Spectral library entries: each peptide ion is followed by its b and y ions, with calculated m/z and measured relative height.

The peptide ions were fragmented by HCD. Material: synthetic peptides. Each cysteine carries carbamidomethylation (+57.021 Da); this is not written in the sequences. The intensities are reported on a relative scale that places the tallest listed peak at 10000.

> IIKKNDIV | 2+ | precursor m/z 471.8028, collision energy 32
(118.086, 2778) y1
(227.175, 2222) b2
(231.170, 555) y2
(356.721, 5557) b6²⁺
(358.719, 1111) y6²⁺
(413.263, 1111) b7²⁺
(415.261, 1666) y7²⁺
(588.335, 2778) y5
(712.435, 7778) b6
(716.430, 10000) y6
(825.519, 1111) b7
(829.514, 3333) y7

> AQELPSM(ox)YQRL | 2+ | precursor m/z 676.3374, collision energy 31
(132.102, 300) y1
(200.103, 5098) b2
(288.203, 500) y2
(329.146, 6401) b3
(442.230, 800) b4
(455.726, 2100) y7²⁺
(512.268, 500) y8²⁺
(579.325, 500) y4
(610.790, 400) b10²⁺
(813.392, 500) y6
(910.445, 10000) y7
(1023.529, 1500) y8
(1152.572, 1700) y9

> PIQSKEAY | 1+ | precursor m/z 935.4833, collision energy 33
(182.081, 400) y1
(211.144, 3701) b2
(339.203, 10000) b3
(426.235, 3899) b4
(510.256, 3301) y4
(554.330, 5801) b5
(597.288, 3301) y5
(683.372, 6299) b6
(725.346, 2000) y6
(754.409, 5898) b7
(838.430, 600) y7

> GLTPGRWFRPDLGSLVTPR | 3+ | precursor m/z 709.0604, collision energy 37
(171.113, 5498) b2
(175.119, 6001) y1
(272.172, 3000) y2
(472.288, 2200) y4
(536.296, 2700) b9²⁺
(582.336, 1000) b6
(585.372, 700) y5
(605.849, 800) y11²⁺
(642.336, 10000) b11²⁺
(672.404, 600) y6
(679.383, 800) y12²⁺
(729.425, 3601) y7
(770.905, 1600) b14²⁺
(772.423, 2900) y13²⁺
(827.447, 2700) b15²⁺
(842.509, 8101) y8
(876.981, 1400) b16²⁺
(927.505, 1700) b17²⁺
(1054.589, 3701) y10

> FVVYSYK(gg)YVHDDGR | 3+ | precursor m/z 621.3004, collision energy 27
(175.119, 300) y1
(232.140, 1700) y2
(247.144, 4800) b2
(300.130, 200) y5²⁺
(346.213, 1000) b3
(347.167, 600) y3
(431.196, 200) y7²⁺
(462.194, 900) y4
(552.265, 1100) y8²⁺
(599.253, 2300) y5
(633.797, 1801) y9²⁺
(677.313, 6099) y10²⁺
(698.322, 1100) y6
(758.844, 7798) y11²⁺
(808.379, 10000) y12²⁺
(857.913, 800) y13²⁺
(861.385, 2000) y7
(1103.523, 600) y8
(1266.586, 200) y9
(1353.618, 400) y10

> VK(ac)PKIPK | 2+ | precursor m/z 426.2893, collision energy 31
(147.113, 1000) y1
(244.166, 10000) y2
(270.181, 6899) b2
(291.702, 400) y5²⁺
(353.237, 100) b6²⁺
(357.250, 2000) y3
(367.234, 400) b3
(376.755, 2300) y6²⁺
(485.345, 300) y4
(495.329, 100) b4
(582.397, 9600) y5
(608.413, 1100) b5
(752.503, 500) y6

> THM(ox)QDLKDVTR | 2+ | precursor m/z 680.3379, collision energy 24
(175.119, 2700) y1
(239.114, 10000) b2
(375.235, 5098) y3
(386.149, 3301) b3
(490.262, 2800) y4
(561.285, 7402) y9²⁺
(629.235, 2500) b5
(629.814, 5698) y10²⁺
(731.441, 3201) y6
(742.319, 1000) b6
(846.468, 1300) y7
(870.414, 1500) b7
(974.527, 3701) y8
(985.441, 3000) b8
(1121.562, 9902) y9
(1185.557, 1100) b10

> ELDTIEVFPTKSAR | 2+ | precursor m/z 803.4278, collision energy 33
(175.119, 700) y1
(243.134, 1899) b2
(246.156, 300) y2
(333.188, 900) y3
(358.161, 1200) b3
(403.730, 400) y7²⁺
(453.264, 200) y8²⁺
(459.209, 3201) b4
(461.283, 400) y4
(517.785, 600) y9²⁺
(562.331, 400) y5
(572.293, 800) b5
(574.327, 500) y10²⁺
(624.851, 700) y11²⁺
(659.383, 8198) y6
(682.364, 600) y12²⁺
(701.335, 800) b6
(738.906, 200) y13²⁺
(800.404, 200) b7
(806.452, 7998) y7
(905.520, 5098) y8
(1034.563, 10000) y9
(1147.647, 2400) y10
(1248.695, 1100) y11
(1363.722, 1400) y12

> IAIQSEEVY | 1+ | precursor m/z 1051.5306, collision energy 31
(182.081, 928) y1
(185.128, 10000) b2
(281.150, 1340) y2
(298.213, 5874) b3
(426.271, 4639) b4
(513.303, 1855) b5
(626.267, 412) y5
(642.346, 2062) b6
(771.388, 2783) b7
(870.457, 619) b8

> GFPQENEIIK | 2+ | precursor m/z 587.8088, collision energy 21
(205.097, 300) b2
(485.764, 10000) y8²⁺
(745.409, 100) y6
(970.520, 700) y8

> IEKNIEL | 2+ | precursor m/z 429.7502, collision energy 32
(132.102, 9102) y1
(243.134, 9800) b2
(485.272, 10000) b4
(598.356, 3301) b5
(616.366, 6201) y5
(727.398, 3101) b6
(745.409, 6001) y6

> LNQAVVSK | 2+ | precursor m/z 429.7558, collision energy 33
(147.113, 3501) y1
(228.134, 3701) b2
(234.145, 10000) y2
(316.192, 200) y6²⁺
(333.213, 8799) y3
(356.193, 2600) b3
(373.214, 200) y7²⁺
(427.230, 600) b4
(432.282, 5400) y4
(503.319, 6299) y5
(526.298, 200) b5
(631.377, 4800) y6
(745.420, 5898) y7

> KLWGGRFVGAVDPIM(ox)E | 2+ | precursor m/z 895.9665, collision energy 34
(148.060, 300) y1
(242.186, 700) b2
(295.096, 10000) y2
(408.180, 1000) y3
(428.266, 400) b3
(505.233, 4500) y4
(536.806, 700) b10²⁺
(586.340, 600) b11²⁺
(620.260, 800) y5
(643.854, 3301) b12²⁺
(692.380, 1300) b13²⁺
(698.410, 300) b6
(748.922, 900) b14²⁺
(822.440, 200) b15²⁺
(845.478, 200) b7
(944.547, 600) b8
(1001.568, 300) b9
(1072.605, 600) b10
(1171.673, 1200) b11
(1286.700, 5400) b12
(1363.667, 100) y13
(1383.753, 100) b13
(1496.837, 300) b14